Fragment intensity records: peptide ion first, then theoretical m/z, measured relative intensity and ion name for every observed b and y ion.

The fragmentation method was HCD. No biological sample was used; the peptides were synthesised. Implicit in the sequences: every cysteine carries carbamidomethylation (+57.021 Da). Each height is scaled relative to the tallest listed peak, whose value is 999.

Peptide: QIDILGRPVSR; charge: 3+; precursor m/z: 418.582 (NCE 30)
175.119	73	y1
229.640	20	y4(2+)
242.150	12	b2
262.151	12	y2
307.690	10	y5(2+)
336.201	283	y6(2+)
361.219	6	y3
392.743	656	y7(2+)
449.285	392	y8(2+)
458.272	181	y4
506.799	999	y9(2+)
540.314	5	b10(2+)
563.341	109	y10(2+)

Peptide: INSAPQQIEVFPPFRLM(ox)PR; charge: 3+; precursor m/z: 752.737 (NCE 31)
175.119	34	y1
228.134	271	b2
272.172	26	y2
315.166	163	b3
386.203	29	b4
515.287	71	y8(2+)
588.821	36	y9(2+)
638.355	50	y10(2+)
702.876	118	y11(2+)
759.419	150	y12(2+)
823.448	149	y13(2+)
887.477	61	y14(2+)
936.003	999	y15(2+)
971.522	80	y16(2+)
1015.038	268	y17(2+)
1041.546	11	b18(2+)
1072.059	82	y18(2+)
1176.635	10	y9

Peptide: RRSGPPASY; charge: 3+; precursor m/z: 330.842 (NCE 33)
157.108	24	b2(2+)
182.081	706	y1
200.624	27	b3(2+)
229.135	442	b4(2+)
269.113	153	y2
277.662	822	b5(2+)
313.210	28	b2
326.188	999	b6(2+)
361.706	227	b7(2+)
405.222	43	b8(2+)
457.263	38	b4
651.369	90	b6
722.406	66	b7

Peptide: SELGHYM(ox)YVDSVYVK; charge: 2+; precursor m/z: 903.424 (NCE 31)
147.113	969	y1
217.082	359	b2
246.181	999	y2
409.245	890	y3
499.208	103	b8(2+)
508.313	94	y4
524.246	602	b5
548.742	110	b9(2+)
595.345	469	y5
606.255	350	b10(2+)
649.772	256	b11(2+)
687.310	533	b6
738.845	144	y12(2+)
795.387	260	y13(2+)
809.440	192	y7
834.345	329	b7
972.504	204	y8
997.408	369	b8
1096.477	226	b9
1119.539	195	y9
1211.504	247	b10
1282.602	416	y10
1298.536	281	b11
1397.604	314	b12
1560.667	132	b13

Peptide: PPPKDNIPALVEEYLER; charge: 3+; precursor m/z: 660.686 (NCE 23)
175.119	90	y1
195.113	14	b2
304.162	136	y2
381.711	343	b7(2+)
417.246	175	y3
419.701	58	y6(2+)
430.237	130	b8(2+)
465.756	339	b9(2+)
469.235	190	y7(2+)
522.298	874	b10(2+)
525.777	105	y8(2+)
535.287	38	b5
571.832	959	b11(2+)
580.309	380	y4
609.822	960	y10(2+)
636.353	558	b12(2+)
649.330	19	b6
700.875	376	b13(2+)
709.352	447	y5
762.414	559	b7
782.406	133	b14(2+)
838.394	999	y6
838.948	56	b15(2+)
893.473	136	y15(2+)
903.470	59	b16(2+)
930.504	130	b9
937.463	557	y7
941.999	84	y16(2+)
1043.588	155	b10
1050.547	158	y8
1121.584	96	y9
1142.657	65	b11
1218.636	209	y10

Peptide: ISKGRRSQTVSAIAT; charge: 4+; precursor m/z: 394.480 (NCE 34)
120.066	719	y1
191.103	136	y2
201.123	44	b2
338.865	26	b9(3+)
371.888	8	b10(3+)
393.241	9	b7(2+)
400.898	14	b11(3+)
457.270	27	b8(2+)
507.794	89	b9(2+)
557.328	110	b10(2+)
561.324	9	y6
600.844	647	b11(2+)
636.363	999	b12(2+)
692.905	70	b13(2+)
1113.649	8	b10